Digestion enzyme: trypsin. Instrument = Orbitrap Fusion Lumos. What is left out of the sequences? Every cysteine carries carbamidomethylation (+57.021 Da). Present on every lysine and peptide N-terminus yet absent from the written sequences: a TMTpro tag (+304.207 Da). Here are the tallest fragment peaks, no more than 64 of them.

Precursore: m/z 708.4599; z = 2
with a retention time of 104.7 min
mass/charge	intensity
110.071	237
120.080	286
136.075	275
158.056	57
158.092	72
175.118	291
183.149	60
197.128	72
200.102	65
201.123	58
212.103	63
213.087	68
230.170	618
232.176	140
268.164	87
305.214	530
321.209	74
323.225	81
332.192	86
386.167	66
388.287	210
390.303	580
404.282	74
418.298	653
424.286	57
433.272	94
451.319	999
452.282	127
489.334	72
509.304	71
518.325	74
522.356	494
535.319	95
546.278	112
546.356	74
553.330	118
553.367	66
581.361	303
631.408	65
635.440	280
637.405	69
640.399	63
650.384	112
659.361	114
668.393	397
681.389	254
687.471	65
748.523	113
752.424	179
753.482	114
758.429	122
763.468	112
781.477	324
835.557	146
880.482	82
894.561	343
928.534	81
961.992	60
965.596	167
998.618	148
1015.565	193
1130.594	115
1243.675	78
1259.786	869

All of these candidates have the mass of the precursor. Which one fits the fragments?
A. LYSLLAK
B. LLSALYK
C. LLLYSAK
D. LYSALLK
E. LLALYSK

A, peptide LYSLLAK.

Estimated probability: 99%
Marked peaks:
ion	m/z
y1 +K	451.319
y2 +A	522.356
y3 +L	635.440
y4 +L	748.523
y5 +S	835.557
y6 +Y	998.618
b1 +L	418.298
b2 +Y	581.361
b3 +S	668.393
b4 +L	781.477
b5 +L	894.561
b6 +A	965.596
b3-H2O	650.384
b4-H2O	763.468
a1	390.303
a2	553.367
a3	640.399
a4	753.482
internal-SL	201.123
immonium Y	136.075
cleaved tag	305.214
Looks chimeric with: FTQAQLDSGLVLFSHR, 3+, precursor 708.39. Ions: y1 175.118, y4 546.278, b2 553.330, y5 659.361, b3 681.389, b4 752.424, y6 758.429, b5 880.482, y8 928.534, y9 1015.565, y10 1130.594, y11 1243.675